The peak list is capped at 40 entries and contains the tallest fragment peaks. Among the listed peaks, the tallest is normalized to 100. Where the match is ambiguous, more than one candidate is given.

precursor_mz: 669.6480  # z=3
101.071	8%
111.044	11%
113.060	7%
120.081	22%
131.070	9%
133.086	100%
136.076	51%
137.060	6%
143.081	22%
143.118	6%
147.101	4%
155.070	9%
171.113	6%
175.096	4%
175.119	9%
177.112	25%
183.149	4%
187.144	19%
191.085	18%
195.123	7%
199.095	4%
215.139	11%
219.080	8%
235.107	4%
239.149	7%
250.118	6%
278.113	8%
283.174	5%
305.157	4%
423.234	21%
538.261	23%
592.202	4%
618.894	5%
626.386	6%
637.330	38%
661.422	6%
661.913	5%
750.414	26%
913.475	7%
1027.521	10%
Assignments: y1 at 175.119, y3 at 423.234, y4 at 538.261, y5 at 637.330, y6 at 750.414, y7 at 913.475, y8 at 1027.521, b2 at 219.080, b6 at 592.202, a2 at 191.085, internal NY-CO at 250.118, internal NY at 278.113, imm Q at 101.071, imm F at 120.081, imm Y at 136.076
Potential peptides:
1. SMGSNDFLQNYLVDFTR - 99%
Molecular formula: C88H131N23O29S
Calculated mass: 2005.9204 Da
Precursor mass error: +0.9 ppm
Explained intensity: 47%

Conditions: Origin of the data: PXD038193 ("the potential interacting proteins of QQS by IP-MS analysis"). Derived from Arabidopsis thaliana. The study looks for proteins that interact with QQS in Arabidopsis anthers at flower stages 12-15. Anthers from plants overexpressing tagged QQS (35S:QQS-Flag or 35S:QQS-GFP) and from wild type were immunoprecipitated with anti-FLAG or anti-GFP and analysed by MS. Wild type serves as the background control for each tag. The sample: material: anthers; time: flower stage 12-15; genotype: QQS overexpression (35S:QQS-Flag); extract: anti-FLAG immunoprecipitation. The proteins were cleaved with trypsin. Acquisition: HCD on LTQ.